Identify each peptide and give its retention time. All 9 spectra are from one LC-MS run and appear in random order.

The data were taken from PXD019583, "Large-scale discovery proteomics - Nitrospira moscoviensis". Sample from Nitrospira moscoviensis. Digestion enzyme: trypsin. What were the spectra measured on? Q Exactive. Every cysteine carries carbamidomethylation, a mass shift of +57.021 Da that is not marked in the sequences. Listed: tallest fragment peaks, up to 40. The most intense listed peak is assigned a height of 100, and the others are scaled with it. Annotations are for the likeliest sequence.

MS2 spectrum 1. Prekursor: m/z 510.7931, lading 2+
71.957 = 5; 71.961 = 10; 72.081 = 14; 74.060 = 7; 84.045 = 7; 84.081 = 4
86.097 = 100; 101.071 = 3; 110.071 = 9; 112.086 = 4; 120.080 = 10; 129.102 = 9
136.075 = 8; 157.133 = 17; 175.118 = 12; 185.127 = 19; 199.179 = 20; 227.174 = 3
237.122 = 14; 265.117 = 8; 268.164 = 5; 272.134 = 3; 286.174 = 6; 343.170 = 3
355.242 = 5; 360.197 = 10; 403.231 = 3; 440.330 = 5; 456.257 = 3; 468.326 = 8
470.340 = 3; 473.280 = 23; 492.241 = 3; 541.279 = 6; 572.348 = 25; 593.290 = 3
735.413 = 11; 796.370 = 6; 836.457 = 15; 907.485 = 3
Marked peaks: 72.081: Imm-V, 74.060: Imm-T, 86.097: Imm-L/I, 112.086: Imm-R-17, 136.075: Imm-Y, 157.133: a2, 175.118: y1, 185.127: b2, 237.122: int(TY-28), 265.117: int(TY), 268.164: b3-18, 272.134: y2-17, 286.174: b3, 343.170: y3-17, 360.197: y3, 456.257: y4-17, 473.280: y4, 572.348: y5, 735.413: y6, 836.457: y7, 907.485: y8
Peptide: LATYVLANR (secure)
RT (min): 38.5

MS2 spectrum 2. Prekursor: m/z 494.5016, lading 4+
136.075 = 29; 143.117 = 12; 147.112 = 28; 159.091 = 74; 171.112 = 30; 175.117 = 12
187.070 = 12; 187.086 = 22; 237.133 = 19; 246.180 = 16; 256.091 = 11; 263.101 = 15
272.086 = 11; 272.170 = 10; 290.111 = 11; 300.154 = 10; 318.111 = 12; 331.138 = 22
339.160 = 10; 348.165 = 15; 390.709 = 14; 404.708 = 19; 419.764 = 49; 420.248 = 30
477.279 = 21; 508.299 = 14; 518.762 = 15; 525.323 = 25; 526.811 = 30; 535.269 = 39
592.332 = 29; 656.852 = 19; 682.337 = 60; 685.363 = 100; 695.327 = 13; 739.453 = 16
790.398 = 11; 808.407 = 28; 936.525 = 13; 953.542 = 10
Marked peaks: 136.075: Imm-Y, 147.112: y1, 237.133: b2, 246.180: y2, 339.160: b6-18(2+), 348.165: b6(2+), 404.708: b7(2+), 518.762: b9(2+), 535.269: y5, 682.337: y6, 695.327: b6, 790.398: b7-18, 808.407: b7
Peptide: VHYHGTLIDGTVFDSSVK (secure)
Apparently also in the isolation window: IGEMVDVTIPRPR/3 at m/z 494.94, with 171.112: b2, 175.117: y1, 272.170: y2, 300.154: b3, 525.323: y4, 739.453: y6, 953.542: y8
RT (min): 57.2

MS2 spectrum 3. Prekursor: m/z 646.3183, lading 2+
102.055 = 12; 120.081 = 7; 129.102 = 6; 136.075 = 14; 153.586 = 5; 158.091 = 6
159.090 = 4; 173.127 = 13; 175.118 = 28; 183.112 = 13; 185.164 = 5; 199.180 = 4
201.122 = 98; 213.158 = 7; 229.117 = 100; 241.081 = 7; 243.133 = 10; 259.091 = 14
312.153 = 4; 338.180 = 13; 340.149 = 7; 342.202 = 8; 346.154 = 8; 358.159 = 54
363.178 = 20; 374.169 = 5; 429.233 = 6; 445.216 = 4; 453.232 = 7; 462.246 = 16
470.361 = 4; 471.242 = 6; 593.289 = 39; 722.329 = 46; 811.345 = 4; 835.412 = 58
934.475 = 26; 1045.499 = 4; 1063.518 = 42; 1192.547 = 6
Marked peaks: 102.055: Imm-E, 158.091: y1-17, 175.118: y1, 185.164: int(VL-28), 201.122: a2, 213.158: int(VL), 229.117: b2, 241.081: int(EE-18), 243.133: int(LE), 259.091: int(EE), 340.149: b3-18, 342.202: int(EVL), 346.154: y3-17, 358.159: b3, 363.178: y3, 374.169: int(LEM), 445.216: y4-17, 462.246: y4, 471.242: int(EEVL), 593.289: y5, 722.329: y6, 835.412: y7, 934.475: y8, 1063.518: y9
Peptide: VEEVLEMVGMR (secure)
RT (min): 73.8

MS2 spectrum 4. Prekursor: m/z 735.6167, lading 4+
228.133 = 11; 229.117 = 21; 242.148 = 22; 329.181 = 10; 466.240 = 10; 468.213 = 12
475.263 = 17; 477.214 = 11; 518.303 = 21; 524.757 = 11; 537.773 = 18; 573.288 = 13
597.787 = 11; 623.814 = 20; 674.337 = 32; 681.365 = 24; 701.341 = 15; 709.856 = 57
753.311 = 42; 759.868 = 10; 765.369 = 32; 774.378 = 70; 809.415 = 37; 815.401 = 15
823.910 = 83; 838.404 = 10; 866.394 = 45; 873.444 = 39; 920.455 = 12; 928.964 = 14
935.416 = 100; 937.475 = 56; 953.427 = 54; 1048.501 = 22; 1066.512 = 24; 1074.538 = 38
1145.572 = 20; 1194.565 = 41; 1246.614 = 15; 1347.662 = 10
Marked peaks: 228.133: int(LN), 229.117: int(DI), 242.148: int(LQ), 329.181: b3, 466.240: b4, 468.213: b9-18(2+), 477.214: b9(2+), 518.303: y5, 524.757: b10-18(2+), 537.773: y9(2+), 573.288: y10(2+), 597.787: b11(2+), 623.814: y11(2+), 674.337: y12(2+), 681.365: y6, 701.341: y13-17(2+), 709.856: y13(2+), 753.311: b7, 765.369: y14-18(2+), 774.378: y14(2+), 809.415: y7, 815.401: y15-17(2+), 823.910: y15(2+), 838.404: b16-18(2+), 866.394: b8, 873.444: y16(2+), 920.455: y8-17, 928.964: y17-17(2+), 935.416: b9-18, 937.475: y8, 953.427: b9, 1048.501: b10-18, 1066.512: b10, 1074.538: y9, 1145.572: y10, 1194.565: b11, 1246.614: y11, 1347.662: y12
Peptide: TLNHGDDISLQVVEATTAHQQYGTGRK (secure)
RT (min): 55.6

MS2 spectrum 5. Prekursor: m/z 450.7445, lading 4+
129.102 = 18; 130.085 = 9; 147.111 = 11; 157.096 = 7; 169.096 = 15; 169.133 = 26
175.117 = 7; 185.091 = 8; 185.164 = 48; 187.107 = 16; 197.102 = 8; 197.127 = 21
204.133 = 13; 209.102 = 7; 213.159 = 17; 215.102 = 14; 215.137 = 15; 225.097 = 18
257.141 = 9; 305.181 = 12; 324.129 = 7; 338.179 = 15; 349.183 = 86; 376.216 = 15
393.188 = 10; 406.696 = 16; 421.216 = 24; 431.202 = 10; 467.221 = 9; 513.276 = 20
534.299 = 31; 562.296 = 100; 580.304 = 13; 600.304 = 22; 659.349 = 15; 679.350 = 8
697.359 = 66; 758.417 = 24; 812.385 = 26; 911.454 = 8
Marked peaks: 129.102: y1-18, 130.085: y1-17, 147.111: y1, 157.096: int(PS-28), 169.133: int(PV-28), 185.091: int(PS), 185.164: int(VI-28), 187.107: y2-17, 197.102: int(SH-28), 197.127: int(PV), 204.133: y2, 209.102: int(HA), 213.159: int(VI), 215.102: int(VD), 215.137: a2, 225.097: int(SH), 257.141: y5(2+), 305.181: y3, 338.179: int(LSH), 349.183: y7(2+), 376.216: y4, 393.188: int(PSHA), 406.696: y8(2+), 467.221: b4, 513.276: y5, 562.296: b5-18, 580.304: b5, 600.304: y6, 659.349: b6-18, 679.350: y7-18, 697.359: y7, 758.417: b7-18, 812.385: y8, 911.454: y9
Peptide: ELSHLPVIVDPSHATGK (secure)
RT (min): 48.5

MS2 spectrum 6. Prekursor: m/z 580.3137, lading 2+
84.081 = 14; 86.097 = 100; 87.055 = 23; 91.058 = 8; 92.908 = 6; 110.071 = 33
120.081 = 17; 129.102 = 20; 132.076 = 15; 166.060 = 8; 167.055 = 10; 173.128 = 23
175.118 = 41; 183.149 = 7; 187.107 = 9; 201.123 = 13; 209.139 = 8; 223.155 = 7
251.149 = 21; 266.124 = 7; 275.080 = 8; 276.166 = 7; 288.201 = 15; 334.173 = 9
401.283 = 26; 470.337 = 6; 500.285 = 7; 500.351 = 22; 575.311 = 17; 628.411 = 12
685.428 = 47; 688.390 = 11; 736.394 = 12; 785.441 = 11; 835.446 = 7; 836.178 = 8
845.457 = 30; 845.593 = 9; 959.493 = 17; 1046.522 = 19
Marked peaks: 86.097: Imm-L/I, 87.055: Imm-N, 173.128: a2, 175.118: y1, 201.123: b2, 275.080: int(NC), 288.201: y2, 401.283: y3, 500.351: y4, 628.411: y5, 685.428: y6, 845.457: y7, 959.493: y8, 1046.522: y9
Peptide: LSNCGQVLLR (secure)
RT (min): 36.1

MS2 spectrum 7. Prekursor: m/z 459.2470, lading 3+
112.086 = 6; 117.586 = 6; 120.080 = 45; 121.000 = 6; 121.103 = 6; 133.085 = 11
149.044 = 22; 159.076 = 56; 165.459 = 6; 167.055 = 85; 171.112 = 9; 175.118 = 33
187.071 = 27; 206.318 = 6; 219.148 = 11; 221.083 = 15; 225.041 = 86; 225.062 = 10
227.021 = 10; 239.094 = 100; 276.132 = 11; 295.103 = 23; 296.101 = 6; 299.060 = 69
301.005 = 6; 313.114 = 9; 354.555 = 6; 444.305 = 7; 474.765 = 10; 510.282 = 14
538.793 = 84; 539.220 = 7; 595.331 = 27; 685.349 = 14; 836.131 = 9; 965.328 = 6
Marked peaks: 112.086: Imm-R-17, 120.080: Imm-F, 159.076: a2, 175.118: y1, 187.071: b2, 276.132: int(GAF), 444.305: y3, 474.765: y7(2+), 510.282: y8(2+), 538.793: y9(2+), 595.331: y10(2+), 685.349: y5-17
Peptide: DALGAFVEELRR (secure)
RT (min): 82.7

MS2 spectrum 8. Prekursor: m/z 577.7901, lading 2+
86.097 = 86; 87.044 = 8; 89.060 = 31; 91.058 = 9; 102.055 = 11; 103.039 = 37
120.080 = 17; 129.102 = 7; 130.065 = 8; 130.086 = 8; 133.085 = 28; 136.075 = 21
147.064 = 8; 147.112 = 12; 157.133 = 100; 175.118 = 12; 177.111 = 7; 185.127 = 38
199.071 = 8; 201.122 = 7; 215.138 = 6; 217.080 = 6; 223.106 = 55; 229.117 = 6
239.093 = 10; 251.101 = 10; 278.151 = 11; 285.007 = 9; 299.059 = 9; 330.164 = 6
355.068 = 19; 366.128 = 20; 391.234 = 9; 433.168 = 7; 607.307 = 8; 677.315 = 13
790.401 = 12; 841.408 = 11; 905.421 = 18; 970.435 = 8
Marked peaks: 86.097: Imm-L/I, 102.055: Imm-E, 120.080: Imm-F, 129.102: y1-18, 130.086: y1-17, 147.112: y1, 157.133: a2, 185.127: b2, 199.071: int(ES-18), 217.080: int(ES), 278.151: y2, 330.164: int(LES), 391.234: y3, 607.307: y5, 841.408: y7
Peptide: ALESFSEIMK (secure)
RT (min): 62.5

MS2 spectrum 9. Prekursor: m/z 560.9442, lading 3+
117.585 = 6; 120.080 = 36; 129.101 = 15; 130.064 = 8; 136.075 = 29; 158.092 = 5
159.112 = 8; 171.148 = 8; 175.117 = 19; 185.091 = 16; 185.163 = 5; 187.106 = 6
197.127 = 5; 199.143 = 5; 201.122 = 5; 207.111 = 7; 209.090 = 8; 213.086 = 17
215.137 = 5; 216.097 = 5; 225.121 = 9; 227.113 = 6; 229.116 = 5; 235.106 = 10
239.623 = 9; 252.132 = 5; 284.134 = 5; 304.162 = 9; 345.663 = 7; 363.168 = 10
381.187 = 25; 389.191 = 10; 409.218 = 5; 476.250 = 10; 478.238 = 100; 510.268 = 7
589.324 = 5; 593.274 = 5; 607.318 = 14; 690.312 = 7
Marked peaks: 120.080: Imm-F, 159.112: int(SV-28), 185.091: int(PD-28), 187.106: int(SV), 201.122: int(LS), 207.111: a2, 213.086: int(PD), 216.097: int(SQ), 227.113: y2, 229.116: int(VE), 235.106: b2, 239.623: y5(2+), 252.132: int(PPG), 284.134: y3, 345.663: y7(2+), 363.168: b3, 381.187: y4, 389.191: int(PPGH), 476.250: b4, 478.238: y5, 589.324: b5, 593.274: y6, 690.312: y7
Peptide: FSQILSSVEPDPPGHA (secure)
RT (min): 64.0